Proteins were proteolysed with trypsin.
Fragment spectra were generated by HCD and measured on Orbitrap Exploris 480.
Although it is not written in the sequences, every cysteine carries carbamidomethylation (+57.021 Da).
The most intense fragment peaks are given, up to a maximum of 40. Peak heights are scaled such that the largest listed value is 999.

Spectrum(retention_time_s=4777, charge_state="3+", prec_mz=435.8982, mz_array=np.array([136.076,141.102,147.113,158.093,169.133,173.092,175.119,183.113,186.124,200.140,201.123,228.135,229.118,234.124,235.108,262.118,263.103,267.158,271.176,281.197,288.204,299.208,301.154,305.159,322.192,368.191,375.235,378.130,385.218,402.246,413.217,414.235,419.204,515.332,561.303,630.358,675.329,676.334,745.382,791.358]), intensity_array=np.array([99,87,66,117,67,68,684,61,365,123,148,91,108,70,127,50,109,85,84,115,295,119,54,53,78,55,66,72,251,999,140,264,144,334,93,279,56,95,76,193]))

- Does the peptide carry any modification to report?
  No reportable modification.

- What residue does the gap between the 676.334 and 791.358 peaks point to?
  That is a gap of 115.024, so it matches aspartate (D) (residue mass 115.027).

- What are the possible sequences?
  GKIDFDDLNLR
Confidence: confident

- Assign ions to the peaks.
  141.102  b3-H2O^2
158.093  y1-NH3
175.119  y1
186.124  b2
200.140  internal LN-CO
201.123  internal ID-CO
228.135  internal LN
229.118  internal ID
235.108  internal DF-CO
263.103  internal DF
271.176  y2-NH3
281.197  b3-H2O
288.204  y2
299.208  b3
378.130  internal DFD
385.218  y3-NH3
402.246  y3
414.235  b4
515.332  y4
561.303  b5
630.358  y5
676.334  b6
745.382  y6
791.358  b7

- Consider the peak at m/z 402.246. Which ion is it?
  Identity of m/z 402.246: y3 - the last 3 residues (NLR), charge 1+.

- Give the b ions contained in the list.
  b2, b3, b4, b5, b6 and b7.

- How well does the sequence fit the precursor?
  A theoretical m/z of 435.8981 puts the error at +0.2 ppm.

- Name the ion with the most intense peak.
  You are looking at y3 at m/z 402.246, which corresponds to the last 3 residues (NLR), charge 1+.